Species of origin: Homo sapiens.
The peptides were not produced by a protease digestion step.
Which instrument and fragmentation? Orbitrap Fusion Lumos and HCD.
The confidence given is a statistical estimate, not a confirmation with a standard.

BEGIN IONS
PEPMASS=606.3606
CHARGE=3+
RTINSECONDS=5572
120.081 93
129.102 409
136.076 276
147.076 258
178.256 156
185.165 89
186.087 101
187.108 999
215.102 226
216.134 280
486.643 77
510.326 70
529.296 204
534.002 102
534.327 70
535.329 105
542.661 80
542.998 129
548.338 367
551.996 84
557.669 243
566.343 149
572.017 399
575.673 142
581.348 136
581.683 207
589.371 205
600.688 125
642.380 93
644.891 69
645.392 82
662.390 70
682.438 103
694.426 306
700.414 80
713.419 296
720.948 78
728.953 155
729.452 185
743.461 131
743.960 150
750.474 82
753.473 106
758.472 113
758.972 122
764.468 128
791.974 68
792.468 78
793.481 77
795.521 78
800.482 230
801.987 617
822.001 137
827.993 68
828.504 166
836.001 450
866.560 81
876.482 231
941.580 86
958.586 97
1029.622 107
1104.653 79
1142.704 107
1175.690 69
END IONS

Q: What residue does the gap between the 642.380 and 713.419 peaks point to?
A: Gap of 71.039 observed, consistent with residue mass 71.037 for alanine (A).

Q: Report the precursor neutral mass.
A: That works out to 1816.060 Da: (m/z − 1.00728) × 3.

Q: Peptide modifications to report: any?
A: No modifications to list.

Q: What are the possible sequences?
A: DVSKVIAYLKRLVNAAG - firm

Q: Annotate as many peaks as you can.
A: 147.076 is y(2) | 700.414 is y(7) | 828.504 is y(8) | 941.580 is y(9) | 1104.653 is y(10) | 1175.690 is y(11) | 644.891 is y(12)^2 | 694.426 is y(13)^2 | 758.472 is y(14)^2 | 801.987 is y(15)^2 | 215.102 is b(2) | 529.296 is b(5) | 642.380 is b(6) | 713.419 is b(7) | 876.482 is b(8) | 743.461 is b(13)^2 | 800.482 is b(14)^2 | 836.001 is b(15)^2 | 793.481 is y(15)-NH3^2 | 791.974 is b(14)-NH3^2 | 187.108 is a(2) | 600.688 is precursor-NH3^3 | 186.087 is NA internal | 216.134 is SK internal | 136.076 is imm(Y) | 645.392 is y(12)^2 isotope | 743.960 is b(13)^2 isotope | 758.972 is y(14)^2 isotope